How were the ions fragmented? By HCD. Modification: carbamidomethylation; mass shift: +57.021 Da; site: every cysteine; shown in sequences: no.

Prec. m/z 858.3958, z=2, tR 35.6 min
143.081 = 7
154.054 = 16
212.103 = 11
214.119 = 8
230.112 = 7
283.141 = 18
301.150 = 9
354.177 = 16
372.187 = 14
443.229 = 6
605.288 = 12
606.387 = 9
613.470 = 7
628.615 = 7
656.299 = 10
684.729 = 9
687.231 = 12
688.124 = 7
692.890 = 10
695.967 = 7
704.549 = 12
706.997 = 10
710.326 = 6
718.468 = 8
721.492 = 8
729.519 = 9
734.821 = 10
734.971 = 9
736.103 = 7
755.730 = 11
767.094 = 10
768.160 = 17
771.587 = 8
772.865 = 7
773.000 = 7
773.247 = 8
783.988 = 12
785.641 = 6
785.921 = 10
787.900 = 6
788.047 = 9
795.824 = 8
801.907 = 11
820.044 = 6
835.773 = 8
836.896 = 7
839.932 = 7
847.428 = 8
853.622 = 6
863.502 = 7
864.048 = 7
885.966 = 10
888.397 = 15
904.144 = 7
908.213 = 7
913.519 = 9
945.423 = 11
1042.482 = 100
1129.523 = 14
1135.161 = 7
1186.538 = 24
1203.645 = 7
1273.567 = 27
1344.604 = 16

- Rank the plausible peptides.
    AAASAASGSPGPGEGSAGGEK | 0.99

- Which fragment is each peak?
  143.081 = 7 [b2]
154.054 = 16 [?]
212.103 = 11 [int GPG]
214.119 = 8 [b3]
230.112 = 7 [int AAS]
283.141 = 18 [b4-H2O]
301.150 = 9 [b4]
354.177 = 16 [b5-H2O]
372.187 = 14 [b5]
443.229 = 6 [b6]
605.288 = 12 [y7]
606.387 = 9 [?]
613.470 = 7 [?]
628.615 = 7 [?]
656.299 = 10 [b9-H2O]
684.729 = 9 [?]
687.231 = 12 [?]
688.124 = 7 [?]
692.890 = 10 [?]
695.967 = 7 [?]
704.549 = 12 [?]
706.997 = 10 [?]
710.326 = 6 [?]
718.468 = 8 [?]
721.492 = 8 [?]
729.519 = 9 [?]
734.821 = 10 [?]
734.971 = 9 [?]
736.103 = 7 [?]
755.730 = 11 [?]
767.094 = 10 [?]
768.160 = 17 [?]
771.587 = 8 [?]
772.865 = 7 [?]
773.000 = 7 [?]
773.247 = 8 [?]
783.988 = 12 [?]
785.641 = 6 [?]
785.921 = 10 [?]
787.900 = 6 [?]
788.047 = 9 [?]
795.824 = 8 [?]
801.907 = 11 [?]
820.044 = 6 [?]
835.773 = 8 [?]
836.896 = 7 [?]
839.932 = 7 [?]
847.428 = 8 [?]
853.622 = 6 [?]
863.502 = 7 [?]
864.048 = 7 [?]
885.966 = 10 [?]
888.397 = 15 [y10]
904.144 = 7 [?]
908.213 = 7 [?]
913.519 = 9 [?]
945.423 = 11 [y11]
1042.482 = 100 [y12]
1129.523 = 14 [y13]
1135.161 = 7 [?]
1186.538 = 24 [y14]
1203.645 = 7 [?]
1273.567 = 27 [y15]
1344.604 = 16 [y16]

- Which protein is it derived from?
  Transcription intermediary factor 1-beta (TRIM28, Q13263), residues 11 to 31.

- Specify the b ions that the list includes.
  b2, b3, b4, b5 and b6.

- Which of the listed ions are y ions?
  y7, y10, y11, y12, y13, y14, y15 and y16.